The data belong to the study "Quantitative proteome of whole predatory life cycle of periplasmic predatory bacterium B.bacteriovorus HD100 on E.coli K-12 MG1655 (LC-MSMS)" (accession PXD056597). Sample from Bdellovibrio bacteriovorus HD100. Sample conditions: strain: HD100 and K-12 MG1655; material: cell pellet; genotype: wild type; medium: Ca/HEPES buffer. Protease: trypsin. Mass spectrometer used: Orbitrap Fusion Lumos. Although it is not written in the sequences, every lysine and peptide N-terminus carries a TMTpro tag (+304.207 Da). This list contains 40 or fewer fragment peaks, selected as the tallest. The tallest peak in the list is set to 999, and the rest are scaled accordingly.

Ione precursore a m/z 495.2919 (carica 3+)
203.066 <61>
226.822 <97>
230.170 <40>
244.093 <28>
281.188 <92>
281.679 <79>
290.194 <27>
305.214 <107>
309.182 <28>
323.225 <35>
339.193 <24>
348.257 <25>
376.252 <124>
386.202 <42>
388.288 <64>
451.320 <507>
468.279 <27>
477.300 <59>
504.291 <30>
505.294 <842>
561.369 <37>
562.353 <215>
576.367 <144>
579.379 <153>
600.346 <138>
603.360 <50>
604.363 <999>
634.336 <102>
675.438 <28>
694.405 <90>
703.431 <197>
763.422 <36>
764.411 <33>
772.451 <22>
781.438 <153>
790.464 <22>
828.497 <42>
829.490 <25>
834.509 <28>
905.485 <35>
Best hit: AEVVSDQK
Confidence in the match: almost certain
PTMs: only the fixed ones | Precursor mass error: -0.0 ppm | Backbone bonds with an ion: 7 of 7 | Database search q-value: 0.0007 | Protein match: AsmA-like C-terminal domain-containing protein (Bd2199, Q6ML23) | Precursor neutral mass: 1482.854 Da | Residues whose order the peaks leave open: none
Annotation:
y1: 451.32
y2: 579.38
y2(2+): 290.19
y3: 694.41
y4: 781.44
b1: 376.25
b2: 505.29
b3: 604.36
b4: 703.43
b5: 790.46
b6: 905.49
y2-18: 561.37
y2-17: 562.35
y2-17(2+): 281.68
y3-17(2+): 339.19
y4-18: 763.42
y4-17: 764.41
b5-18: 772.45
a1: 348.26
a2: 477.30
a3: 576.37
a4: 675.44
SD internal: 203.07
DQ internal: 244.09
whole tag: 305.21